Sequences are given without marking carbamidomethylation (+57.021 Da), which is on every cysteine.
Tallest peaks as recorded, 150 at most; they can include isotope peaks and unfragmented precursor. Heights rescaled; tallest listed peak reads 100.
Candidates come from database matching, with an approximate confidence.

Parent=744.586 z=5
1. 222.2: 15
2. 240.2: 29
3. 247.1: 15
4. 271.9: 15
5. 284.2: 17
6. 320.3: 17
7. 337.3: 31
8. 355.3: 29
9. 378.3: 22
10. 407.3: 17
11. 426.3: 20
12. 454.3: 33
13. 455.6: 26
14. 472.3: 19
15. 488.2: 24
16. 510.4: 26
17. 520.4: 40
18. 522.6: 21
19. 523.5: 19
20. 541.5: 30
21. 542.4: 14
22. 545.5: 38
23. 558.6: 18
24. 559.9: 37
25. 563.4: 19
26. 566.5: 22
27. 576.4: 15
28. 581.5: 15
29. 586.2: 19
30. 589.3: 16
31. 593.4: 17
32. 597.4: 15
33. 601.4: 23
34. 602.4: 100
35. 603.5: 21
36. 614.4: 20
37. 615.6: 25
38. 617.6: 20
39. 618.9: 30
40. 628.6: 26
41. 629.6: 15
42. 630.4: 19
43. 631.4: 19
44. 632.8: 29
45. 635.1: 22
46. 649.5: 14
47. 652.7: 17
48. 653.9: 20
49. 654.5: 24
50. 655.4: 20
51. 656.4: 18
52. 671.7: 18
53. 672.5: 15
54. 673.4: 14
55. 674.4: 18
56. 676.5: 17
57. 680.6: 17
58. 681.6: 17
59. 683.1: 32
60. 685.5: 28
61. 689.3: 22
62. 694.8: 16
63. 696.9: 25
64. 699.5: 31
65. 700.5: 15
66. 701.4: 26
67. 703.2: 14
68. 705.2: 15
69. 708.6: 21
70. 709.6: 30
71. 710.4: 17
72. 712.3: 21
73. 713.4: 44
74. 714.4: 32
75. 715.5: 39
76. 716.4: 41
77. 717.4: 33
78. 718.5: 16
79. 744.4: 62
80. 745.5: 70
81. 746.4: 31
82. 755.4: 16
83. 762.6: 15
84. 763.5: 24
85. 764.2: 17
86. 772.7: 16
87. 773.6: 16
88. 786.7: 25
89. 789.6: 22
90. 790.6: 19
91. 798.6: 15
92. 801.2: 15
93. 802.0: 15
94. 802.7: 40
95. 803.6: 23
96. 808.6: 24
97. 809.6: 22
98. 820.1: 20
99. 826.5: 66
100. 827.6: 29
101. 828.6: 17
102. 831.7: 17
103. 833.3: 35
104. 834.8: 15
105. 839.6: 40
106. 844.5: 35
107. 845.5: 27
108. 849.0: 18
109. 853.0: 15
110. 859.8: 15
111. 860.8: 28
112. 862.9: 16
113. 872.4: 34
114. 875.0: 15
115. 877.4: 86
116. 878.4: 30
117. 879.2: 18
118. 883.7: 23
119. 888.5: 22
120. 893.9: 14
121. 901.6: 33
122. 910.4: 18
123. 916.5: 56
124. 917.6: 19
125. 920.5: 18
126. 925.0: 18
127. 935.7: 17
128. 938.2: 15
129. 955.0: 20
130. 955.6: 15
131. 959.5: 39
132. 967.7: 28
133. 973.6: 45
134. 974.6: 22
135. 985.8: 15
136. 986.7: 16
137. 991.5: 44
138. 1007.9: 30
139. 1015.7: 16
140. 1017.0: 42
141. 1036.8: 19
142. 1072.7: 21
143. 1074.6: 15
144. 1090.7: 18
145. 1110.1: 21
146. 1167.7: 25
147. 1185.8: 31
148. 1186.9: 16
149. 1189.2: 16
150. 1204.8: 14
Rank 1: EKDVSLTAFVLIALHEAKDICEAQVNSLGPSITK with a sodium ion in place of a proton (+21.982 Da) (unlocalised) (prob. 90%)
Neutral mass: 3717.894 Da
Matched peaks:
454.3  b4-H2O
472.3  b4
545.5  y5
602.4  y6
603.5  y6 isotope
715.5  y7
755.4  b7-H2O
802.7  y8
803.6  y8 isotope
826.5  b8-H2O
827.6  b8-H2O isotope
839.6  y23(3+)
844.5  b8
877.4  y24(3+) or y16(2+)
916.5  y9
917.6  y9 isotope
959.5  y26(3+)
991.5  b9
1015.7  y10
1017.0  y28(3+)
1090.7  b10
1110.1  y20(2+)

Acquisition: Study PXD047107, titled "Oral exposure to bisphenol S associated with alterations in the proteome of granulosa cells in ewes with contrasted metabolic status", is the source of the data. The origin of the sample is Ovis aries. Sample details: strain: Ile-de-France; material: granulosa cells from preovulatory follicles; fraction: gel band 2. The protease used was trypsin. Instrument: LTQ Orbitrap Velos. MS2 resolution: low (0.5 m/z tolerance).